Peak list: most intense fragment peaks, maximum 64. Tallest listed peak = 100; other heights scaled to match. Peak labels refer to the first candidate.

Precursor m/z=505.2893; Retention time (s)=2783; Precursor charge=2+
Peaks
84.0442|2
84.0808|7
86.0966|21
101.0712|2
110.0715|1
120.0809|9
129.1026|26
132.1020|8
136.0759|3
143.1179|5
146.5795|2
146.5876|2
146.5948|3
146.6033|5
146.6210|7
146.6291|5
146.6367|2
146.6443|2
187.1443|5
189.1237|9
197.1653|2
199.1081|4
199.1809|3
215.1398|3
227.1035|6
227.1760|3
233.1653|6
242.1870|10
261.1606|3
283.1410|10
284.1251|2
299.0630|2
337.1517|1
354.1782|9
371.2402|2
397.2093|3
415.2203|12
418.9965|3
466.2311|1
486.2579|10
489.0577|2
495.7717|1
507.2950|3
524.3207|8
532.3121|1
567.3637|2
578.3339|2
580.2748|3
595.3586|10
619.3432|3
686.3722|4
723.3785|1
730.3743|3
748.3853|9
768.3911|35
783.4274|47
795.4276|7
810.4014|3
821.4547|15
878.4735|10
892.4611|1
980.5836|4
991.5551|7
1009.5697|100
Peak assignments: 84.0442: imm. E-18, 84.0808: imm. K-17, 86.0966: imm. L/I, 101.0712: imm. Q, 132.1020: y1, 189.1237: y2, 242.1870: b2, 283.1410: int(PGQ), 284.1251: int(PEG), 354.1782: int(PGQA), 397.2093: y4-18, 415.2203: y4, 486.2579: y5, 507.2950: b5-17, 524.3207: b5, 567.3637: a6, 578.3339: b6-17, 580.2748: int(PGQAPE), 595.3586: b6, 768.3911: y8, 821.4547: b8, 878.4735: b9, 1009.5697: prec
Potential peptides:
1) KLPGQAPEGL (confidence 0.99)
Modifications: none | Calculated mass: 1008.5604 Da | Source protein: Zinc finger protein 609 (ZNF609, O15014) | Position in protein: 1088-1097 | Residues whose order the peaks leave open: K1-L2, P3-Q5, P7-E8

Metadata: The sample was obtained from Homo sapiens. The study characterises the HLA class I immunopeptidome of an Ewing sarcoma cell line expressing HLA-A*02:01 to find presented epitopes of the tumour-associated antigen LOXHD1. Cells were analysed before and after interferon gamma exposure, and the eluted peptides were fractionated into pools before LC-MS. Sample conditions: run type: fraction series; strain: SK-N-MC expressing HLA-A*02:01; material: cells; health: Ewing sarcoma; treatment: untreated; extract: HLA class I peptides (bb7.2 immunoprecipitation); fraction: 6. Which protease was used? None; the peptides were measured undigested. Data acquired on Orbitrap Fusion.